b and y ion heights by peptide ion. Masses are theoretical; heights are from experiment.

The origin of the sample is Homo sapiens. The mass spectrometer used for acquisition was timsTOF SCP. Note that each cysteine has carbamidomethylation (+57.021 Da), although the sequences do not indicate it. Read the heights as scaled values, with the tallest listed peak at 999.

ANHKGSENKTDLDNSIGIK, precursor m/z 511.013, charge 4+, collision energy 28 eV
430.25(262) = y8 2+
430.30(271) = y4
517.33(951) = y5
631.38(999) = y6
659.35(475) = y12 2+
746.40(805) = y7
974.52(97) = y9
1203.66(407) = y11

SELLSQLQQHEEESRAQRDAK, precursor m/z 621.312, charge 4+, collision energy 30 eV
217.08(871) = b2
330.17(985) = b3
443.25(542) = b4
466.26(820) = y8 2+
595.30(642) = y10 2+
658.34(464) = b6
659.82(699) = y11 2+
728.35(699) = y12 2+
792.38(785) = y13 2+
856.41(500) = y14 2+
912.95(999) = y15 2+
1020.50(442) = y17 2+

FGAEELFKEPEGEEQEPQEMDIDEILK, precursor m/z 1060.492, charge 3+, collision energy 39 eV
373.28(685) = y3
534.22(627) = b5
665.83(676) = y11 2+
860.89(676) = b15 2+
1102.49(979) = b19 2+
1459.70(999) = y12

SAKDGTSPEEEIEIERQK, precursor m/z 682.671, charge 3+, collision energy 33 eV
673.40(513) = y5
743.87(778) = y12 2+
794.40(999) = y13 2+
802.44(513) = y6
873.39(80) = b9
880.42(840) = y15 2+

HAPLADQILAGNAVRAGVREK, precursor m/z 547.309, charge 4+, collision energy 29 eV
209.10(242) = b2
303.16(408) = b6 2+
367.19(245) = b7 2+
419.24(326) = b4
423.73(889) = b8 2+
432.26(56) = y3
480.27(450) = b9 2+
490.28(509) = b5
493.30(267) = y9 2+
550.32(295) = y10 2+
578.83(417) = y11 2+
605.30(270) = b6
614.35(999) = y12 2+
659.38(200) = y6
670.89(703) = y13 2+
727.43(374) = y14 2+
733.36(579) = b7
791.46(405) = y15 2+
846.45(203) = b8

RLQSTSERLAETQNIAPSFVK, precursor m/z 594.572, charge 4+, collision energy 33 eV
393.25(700) = y3
398.25(176) = b3
479.76(395) = b8 2+
480.28(326) = y4
485.28(460) = b4
502.28(582) = y9 2+
571.82(460) = b10 2+
577.33(898) = y5
586.33(433) = b5
636.34(844) = b11 2+
648.37(759) = y6
673.36(390) = b6
686.86(652) = b12 2+
750.89(385) = b13 2+
761.46(315) = y7
807.91(999) = b14 2+
864.46(945) = b15 2+
875.50(214) = y8
899.97(716) = b16 2+

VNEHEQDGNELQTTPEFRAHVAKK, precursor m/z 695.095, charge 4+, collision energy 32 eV
445.31(456) = y4
576.73(999) = b10 2+
591.84(647) = y10 2+
609.26(839) = b5
692.89(823) = y12 2+
697.30(855) = b12 2+
737.32(368) = b6
747.83(783) = b13 2+
756.92(759) = y13 2+
909.37(328) = b8
956.58(352) = y8
1023.41(671) = b9

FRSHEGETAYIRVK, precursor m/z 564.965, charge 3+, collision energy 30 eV
264.64(311) = b4 2+
304.18(278) = b2
329.16(562) = b5 2+
357.67(466) = b6 2+
375.24(275) = y6 2+
402.28(225) = y3
422.19(999) = b7 2+
425.76(407) = y7 2+
472.71(404) = b8 2+
508.23(553) = b9 2+
515.37(457) = y4
518.79(410) = y9 2+
528.27(609) = b4
589.76(311) = b10 2+
657.31(509) = b5
678.43(258) = y5
714.33(384) = b6
749.47(341) = y6
843.37(195) = b7
850.51(331) = y7
944.42(152) = b8
1015.46(169) = b9
1036.58(208) = y9

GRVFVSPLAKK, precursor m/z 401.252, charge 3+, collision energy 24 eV
275.21(270) = y2
278.69(312) = y5 2+
313.20(398) = b3
322.21(276) = y6 2+
346.24(278) = y3
459.33(190) = y4
460.27(999) = b4
464.27(138) = b9 2+
556.38(642) = y5
559.34(310) = b5
643.41(349) = y6
646.37(99) = b6

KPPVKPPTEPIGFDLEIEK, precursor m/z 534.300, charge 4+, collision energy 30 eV
324.22(616) = b6 2+
422.28(496) = b4
487.79(999) = b9 2+
518.28(751) = y4
536.31(654) = b10 2+
631.37(150) = y5
746.39(571) = y6
752.41(683) = b14 2+
950.48(443) = y8
974.57(601) = b9